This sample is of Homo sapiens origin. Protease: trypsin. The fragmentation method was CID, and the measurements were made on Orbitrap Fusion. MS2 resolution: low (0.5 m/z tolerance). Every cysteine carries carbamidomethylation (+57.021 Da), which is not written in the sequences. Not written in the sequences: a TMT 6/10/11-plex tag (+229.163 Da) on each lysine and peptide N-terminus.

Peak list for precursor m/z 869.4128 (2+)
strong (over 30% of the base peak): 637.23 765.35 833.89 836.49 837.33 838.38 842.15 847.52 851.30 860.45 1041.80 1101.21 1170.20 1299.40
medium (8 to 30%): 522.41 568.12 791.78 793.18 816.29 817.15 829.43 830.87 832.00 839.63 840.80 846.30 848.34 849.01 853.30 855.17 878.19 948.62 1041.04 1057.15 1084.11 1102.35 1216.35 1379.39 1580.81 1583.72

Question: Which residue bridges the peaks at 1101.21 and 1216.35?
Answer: Delta = 115.14; match: aspartate (D) (residue mass 115.03).

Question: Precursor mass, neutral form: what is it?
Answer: First m/z − 1.00728, then × 2: 1736.811 Da.

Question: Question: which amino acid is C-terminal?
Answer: R (arginine).

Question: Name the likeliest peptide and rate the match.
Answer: EYDQLYEEYTR
Confidence: 99%

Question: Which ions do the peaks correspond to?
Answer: 568.12 -> y4; 1101.21 -> y8; 1216.35 -> y9; 1379.39 -> y10; 637.23 -> b3; 765.35 -> b4; 878.19 -> b5; 1170.20 -> b7; 1299.40 -> b8; 860.45 -> p-H2O(2+); 1102.35 -> y8 iso1

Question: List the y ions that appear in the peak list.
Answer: y4, y8, y9 and y10.